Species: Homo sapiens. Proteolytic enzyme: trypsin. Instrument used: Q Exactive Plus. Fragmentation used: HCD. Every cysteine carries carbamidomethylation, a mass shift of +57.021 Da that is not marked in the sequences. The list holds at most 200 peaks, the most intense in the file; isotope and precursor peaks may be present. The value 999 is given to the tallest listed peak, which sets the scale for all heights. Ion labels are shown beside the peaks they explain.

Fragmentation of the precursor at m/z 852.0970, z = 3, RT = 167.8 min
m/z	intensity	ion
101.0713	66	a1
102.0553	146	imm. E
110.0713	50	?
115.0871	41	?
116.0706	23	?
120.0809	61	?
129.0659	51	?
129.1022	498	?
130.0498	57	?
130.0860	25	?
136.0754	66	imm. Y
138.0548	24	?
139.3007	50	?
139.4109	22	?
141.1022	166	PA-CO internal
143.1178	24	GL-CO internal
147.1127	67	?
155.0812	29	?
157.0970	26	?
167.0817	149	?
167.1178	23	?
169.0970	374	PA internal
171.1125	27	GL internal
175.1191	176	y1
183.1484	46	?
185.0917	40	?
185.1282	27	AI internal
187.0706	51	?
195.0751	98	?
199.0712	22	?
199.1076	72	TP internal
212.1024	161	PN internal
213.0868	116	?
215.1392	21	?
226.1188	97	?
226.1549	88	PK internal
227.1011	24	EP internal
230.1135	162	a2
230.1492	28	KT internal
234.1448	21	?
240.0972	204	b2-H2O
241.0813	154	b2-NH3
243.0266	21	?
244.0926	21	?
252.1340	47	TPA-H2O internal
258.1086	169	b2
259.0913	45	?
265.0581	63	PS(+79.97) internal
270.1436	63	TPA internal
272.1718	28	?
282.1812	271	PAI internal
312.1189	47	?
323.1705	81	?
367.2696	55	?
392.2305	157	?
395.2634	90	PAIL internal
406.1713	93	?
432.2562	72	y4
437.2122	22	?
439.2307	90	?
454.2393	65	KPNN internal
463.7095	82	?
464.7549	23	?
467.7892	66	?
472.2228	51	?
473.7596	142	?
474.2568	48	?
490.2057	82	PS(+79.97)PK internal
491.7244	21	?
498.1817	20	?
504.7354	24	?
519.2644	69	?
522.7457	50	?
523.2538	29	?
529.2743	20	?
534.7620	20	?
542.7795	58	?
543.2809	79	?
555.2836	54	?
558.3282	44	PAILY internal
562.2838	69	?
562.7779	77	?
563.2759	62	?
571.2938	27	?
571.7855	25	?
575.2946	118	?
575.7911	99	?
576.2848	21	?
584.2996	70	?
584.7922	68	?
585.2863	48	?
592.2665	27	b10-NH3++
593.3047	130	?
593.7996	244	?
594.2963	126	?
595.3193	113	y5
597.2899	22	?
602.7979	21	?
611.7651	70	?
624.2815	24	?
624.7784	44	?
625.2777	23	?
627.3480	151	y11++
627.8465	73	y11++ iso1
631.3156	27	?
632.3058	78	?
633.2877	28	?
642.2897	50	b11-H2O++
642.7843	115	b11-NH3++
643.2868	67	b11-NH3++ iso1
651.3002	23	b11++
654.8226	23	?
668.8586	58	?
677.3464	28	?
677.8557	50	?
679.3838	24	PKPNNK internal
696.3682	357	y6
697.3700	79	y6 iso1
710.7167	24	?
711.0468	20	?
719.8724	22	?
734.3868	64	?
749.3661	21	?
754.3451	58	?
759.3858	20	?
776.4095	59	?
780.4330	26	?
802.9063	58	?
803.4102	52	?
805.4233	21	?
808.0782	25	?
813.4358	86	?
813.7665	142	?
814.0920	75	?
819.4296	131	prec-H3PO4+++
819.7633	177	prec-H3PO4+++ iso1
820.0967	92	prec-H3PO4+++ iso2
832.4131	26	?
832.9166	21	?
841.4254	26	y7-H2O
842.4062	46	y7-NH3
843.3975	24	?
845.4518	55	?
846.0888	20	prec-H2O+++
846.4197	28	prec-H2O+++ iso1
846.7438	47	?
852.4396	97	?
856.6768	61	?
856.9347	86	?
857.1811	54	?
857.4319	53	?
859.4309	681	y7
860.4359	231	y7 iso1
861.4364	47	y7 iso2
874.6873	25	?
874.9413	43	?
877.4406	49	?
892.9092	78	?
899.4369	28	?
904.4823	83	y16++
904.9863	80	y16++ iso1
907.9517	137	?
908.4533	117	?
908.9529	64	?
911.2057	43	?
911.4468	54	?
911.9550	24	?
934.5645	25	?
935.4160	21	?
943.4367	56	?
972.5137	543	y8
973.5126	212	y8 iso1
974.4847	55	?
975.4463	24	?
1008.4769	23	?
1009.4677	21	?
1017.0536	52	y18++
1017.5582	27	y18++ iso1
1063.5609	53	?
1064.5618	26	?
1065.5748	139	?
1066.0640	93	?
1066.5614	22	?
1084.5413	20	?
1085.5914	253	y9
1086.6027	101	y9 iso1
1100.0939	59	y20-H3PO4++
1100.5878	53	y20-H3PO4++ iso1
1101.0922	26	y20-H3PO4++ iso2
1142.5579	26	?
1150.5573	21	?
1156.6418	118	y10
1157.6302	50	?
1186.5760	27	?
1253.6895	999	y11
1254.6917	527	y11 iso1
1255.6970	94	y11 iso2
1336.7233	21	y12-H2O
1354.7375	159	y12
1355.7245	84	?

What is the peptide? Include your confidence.
#1 QEPS(+79.97)PKPNNKTPAILYTYSGLR | very strong, 99%

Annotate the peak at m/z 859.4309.
m/z: 859.4309 | Ion: y7 | Description: the last 7 residues (YTYSGLR), charge 1+

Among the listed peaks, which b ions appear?
b2 and b11.

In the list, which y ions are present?
y1, y4, y5, y6, y7, y8, y9, y10, y11, y12, y16 and y18.

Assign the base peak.
That peak, m/z 1253.6895, is y11: the last 11 residues (PAILYTYSGLR), charge 1+.